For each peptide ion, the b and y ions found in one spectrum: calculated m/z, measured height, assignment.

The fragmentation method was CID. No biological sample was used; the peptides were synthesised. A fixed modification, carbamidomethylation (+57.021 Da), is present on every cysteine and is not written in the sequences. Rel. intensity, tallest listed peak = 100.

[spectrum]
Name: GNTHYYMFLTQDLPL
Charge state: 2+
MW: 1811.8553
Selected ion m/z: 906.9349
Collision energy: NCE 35
342.239(2) (y3);573.242(1) (b5);585.324(3) (y5)
614.776(1) (b10^2+);678.806(3) (b11^2+);686.372(7) (y6)
736.305(15) (b6);770.879(8) (y12^2+);792.861(28) (b13^2+)
799.456(6) (y7);841.388(15) (b14^2+);867.345(13) (b7)
878.424(5) (y14^2+);946.524(5) (y8);1014.414(15) (b8)
1077.565(2) (y9);1127.498(24) (b9);1228.546(10) (b10)
1240.628(1) (y10);1356.604(5) (b11);1471.631(6) (b12)
1584.715(100) (b13)

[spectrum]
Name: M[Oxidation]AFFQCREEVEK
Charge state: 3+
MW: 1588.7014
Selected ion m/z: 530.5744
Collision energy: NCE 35
219.080(8) (b2);366.148(8) (b3);375.224(4) (y3)
395.209(4) (y6^2+);475.224(10) (y7^2+);504.266(4) (y4)
513.217(4) (b4);539.253(12) (y8^2+);612.788(54) (y9^2+)
686.322(100) (y10^2+);722.305(26) (b11^2+)

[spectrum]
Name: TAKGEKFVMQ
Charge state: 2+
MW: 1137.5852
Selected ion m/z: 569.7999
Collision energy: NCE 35
173.092(2) (b2);244.129(10) (b5^2+);278.117(23) (y2)
301.187(6) (b3);326.678(2) (y5^2+);358.208(6) (b4)
377.185(4) (y3);391.199(1) (y6^2+);419.710(2) (y7^2+)
431.245(5) (b8^2+);483.758(100) (y8^2+);487.251(47) (b5)
496.765(68) (b9^2+);519.276(47) (y9^2+);524.254(15) (y4)
615.346(12) (b6);652.349(13) (y5);762.414(9) (b7)
781.391(16) (y6);838.413(70) (y7);861.483(50) (b8)
966.508(9) (y8);992.523(96) (b9)

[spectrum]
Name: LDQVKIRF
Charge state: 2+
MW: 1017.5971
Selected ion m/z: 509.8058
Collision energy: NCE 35
166.086(7) (y1);229.118(14) (b2);322.187(46) (y2)
331.721(1) (y5^2+);357.177(50) (b3);395.750(62) (y6^2+)
427.266(100) (b7^2+);435.271(72) (y3);453.264(91) (y7^2+)
456.245(26) (b4);563.366(100) (y4);584.340(4) (b5)
662.435(59) (y5);697.424(16) (b6);790.493(18) (y6)
853.525(5) (b7);905.520(4) (y7)

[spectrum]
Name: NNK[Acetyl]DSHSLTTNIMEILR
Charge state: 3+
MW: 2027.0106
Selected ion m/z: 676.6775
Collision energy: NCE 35
229.093(3) (b2);257.616(1) (b4^2+);288.203(5) (y2)
301.132(1) (b5^2+);331.189(3) (y5^2+);369.662(1) (b6^2+)
399.199(5) (b3);401.287(10) (y3);413.178(3) (b7^2+)
444.752(3) (y7^2+);469.720(7) (b8^2+);495.276(7) (y8^2+)
514.226(6) (b4);520.244(12) (b9^2+);530.330(27) (y4)
545.800(8) (y9^2+);570.768(7) (b10^2+);601.258(9) (b5)
602.342(12) (y10^2+);627.789(37) (b11^2+);645.858(10) (y11^2+)
661.370(100) (y5);684.331(5) (b12^2+);738.317(3) (b6)
749.851(14) (b13^2+);757.903(7) (y13^2+);774.454(22) (y6)
814.373(7) (b14^2+);815.417(15) (y14^2+);825.349(4) (b7)
870.915(7) (b15^2+);888.497(19) (y7);900.470(25) (y15^2+)
927.457(9) (b16^2+);938.433(9) (b8);957.491(5) (y16^2+)
989.545(7) (y8);1039.480(7) (b9);1090.593(6) (y9)
1140.528(3) (b10);1203.677(1) (y10);1254.571(2) (b11)

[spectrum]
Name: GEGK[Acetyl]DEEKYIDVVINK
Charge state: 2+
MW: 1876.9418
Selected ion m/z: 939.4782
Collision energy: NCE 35
374.240(34) (y3);414.198(4) (b4);473.308(29) (y4)
529.225(7) (b5);539.738(4) (b9^2+);572.377(58) (y5)
596.280(3) (b10^2+);653.794(24) (b11^2+);658.268(5) (b6)
675.369(2) (y11^2+);687.404(30) (y6);703.328(29) (b12^2+)
732.883(5) (y12^2+);752.862(11) (b13^2+);787.310(16) (b7)
800.488(23) (y7);809.404(5) (b14^2+);817.935(7) (y13^2+)
846.446(100) (y14^2+);866.425(3) (b15^2+);910.967(4) (y15^2+)
915.405(16) (b8);963.551(37) (y8);1078.469(27) (b9)
1091.646(41) (y9);1191.553(51) (b10);1220.688(24) (y10)
1306.580(93) (b11);1349.731(24) (y11);1405.648(63) (b12)
1464.758(23) (y12);1504.717(81) (b13);1617.801(60) (b14)
1731.844(7) (b15)

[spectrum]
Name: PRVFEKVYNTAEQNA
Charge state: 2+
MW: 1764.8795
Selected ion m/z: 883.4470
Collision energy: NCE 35
254.161(4) (b2);332.156(7) (y3);353.230(3) (b3)
461.199(4) (y4);500.298(13) (b4);510.287(2) (b8^2+)
532.236(5) (y5);567.309(3) (b9^2+);617.833(5) (b10^2+)
629.341(44) (b5);633.284(12) (y6);653.351(8) (b11^2+)
707.336(8) (y12^2+);717.872(36) (b12^2+);747.327(9) (y7)
756.870(1) (y13^2+);757.436(62) (b6);781.902(96) (b13^2+)
834.921(4) (y14^2+);838.923(100) (b14^2+);856.504(93) (b7)
910.390(18) (y8);1009.458(6) (y9);1019.567(60) (b8)
1133.610(42) (b9);1137.553(20) (y10);1234.658(17) (b10)
1266.596(7) (y11);1305.695(43) (b11);1413.664(3) (y12)
1434.738(51) (b12);1512.733(5) (y13);1562.796(4) (b13)

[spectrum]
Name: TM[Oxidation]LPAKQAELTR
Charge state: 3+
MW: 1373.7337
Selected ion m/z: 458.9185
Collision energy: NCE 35
249.090(18) (b2);276.167(3) (y2);329.683(1) (b6^2+)
359.198(3) (y6^2+);362.174(14) (b3);389.251(8) (y3)
393.713(2) (b7^2+);423.246(5) (y7^2+);429.231(7) (b8^2+)
493.752(3) (b9^2+);507.291(79) (y9^2+);518.293(11) (y4)
530.264(3) (b5);550.294(1) (b10^2+);563.833(100) (y10^2+)
589.330(10) (y5);637.350(6) (y11^2+);658.359(5) (b6)
717.389(3) (y6);786.418(1) (b7)

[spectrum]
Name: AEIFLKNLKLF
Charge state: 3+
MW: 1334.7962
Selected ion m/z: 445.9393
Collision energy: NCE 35
201.087(10) (b2);279.170(1) (y2);314.171(1) (b3)
351.713(3) (b6^2+);381.747(2) (y6^2+);438.289(2) (y7^2+)
511.823(20) (y8^2+);568.366(100) (y9^2+);574.324(2) (b5)
632.887(9) (y10^2+);634.392(5) (y5)